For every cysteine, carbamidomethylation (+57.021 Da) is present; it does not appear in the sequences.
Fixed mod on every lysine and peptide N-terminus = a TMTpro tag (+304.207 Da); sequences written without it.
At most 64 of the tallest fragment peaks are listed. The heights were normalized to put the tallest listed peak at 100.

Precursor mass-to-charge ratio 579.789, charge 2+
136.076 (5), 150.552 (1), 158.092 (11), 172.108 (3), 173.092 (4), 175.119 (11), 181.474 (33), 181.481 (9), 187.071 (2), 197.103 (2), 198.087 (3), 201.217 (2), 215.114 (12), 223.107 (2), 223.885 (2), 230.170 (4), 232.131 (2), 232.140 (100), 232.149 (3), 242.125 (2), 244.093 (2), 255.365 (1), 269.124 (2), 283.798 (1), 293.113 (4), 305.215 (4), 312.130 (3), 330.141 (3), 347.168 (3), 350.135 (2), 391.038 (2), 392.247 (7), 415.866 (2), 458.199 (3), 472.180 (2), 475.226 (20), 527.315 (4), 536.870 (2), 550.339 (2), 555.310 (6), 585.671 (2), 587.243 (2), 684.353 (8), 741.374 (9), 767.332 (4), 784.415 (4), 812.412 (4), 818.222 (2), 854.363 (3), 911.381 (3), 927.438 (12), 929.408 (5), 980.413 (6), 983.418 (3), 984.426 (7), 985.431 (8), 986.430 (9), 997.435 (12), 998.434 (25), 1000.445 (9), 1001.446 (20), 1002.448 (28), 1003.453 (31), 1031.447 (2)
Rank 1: SYEGAN(deam)GR
Probability correct: 0.99
PTMs: deamidation on N6 | Chemical formula: C42[13C]7H76N12[15N]2O18 | Monoisotopic mass: 1157.5638 Da | Backbone bonds with an ion: 7 of 7 | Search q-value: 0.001 | Protein: Secretogranin-1 (Chgb, P16014) | Position in protein: 408-415 | Residues the ladder does not order: none
Matched peaks: 136.076: immonium Y, 158.092: y1-NH3, 175.119: y1, 187.071: EG internal, 215.114: y2-NH3, 232.140: y2, 244.093: GAN(deam) internal, 293.113: YE internal, 305.215: tag ion, 330.141: y3-NH3, 347.168: y3, 350.135: YEG internal, 392.247: b1, 458.199: y5-NH3, 475.226: y5, 527.315: a2, 555.310: b2, 587.243: y6-NH3, 684.353: b3, 741.374: b4, 767.332: y7, 784.415: a5, 812.412: b5, 927.438: b6

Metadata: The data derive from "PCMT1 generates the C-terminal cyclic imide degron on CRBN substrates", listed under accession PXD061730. The study covers Homo sapiens and Mus musculus. Sample conditions: run type: fraction series; material: hippocampus; tmt channels: wild type and Crbn knockout mice (4 each); fraction: 4. Digest: trypsin. The spectra come from Orbitrap Eclipse, and fragmentation was by HCD.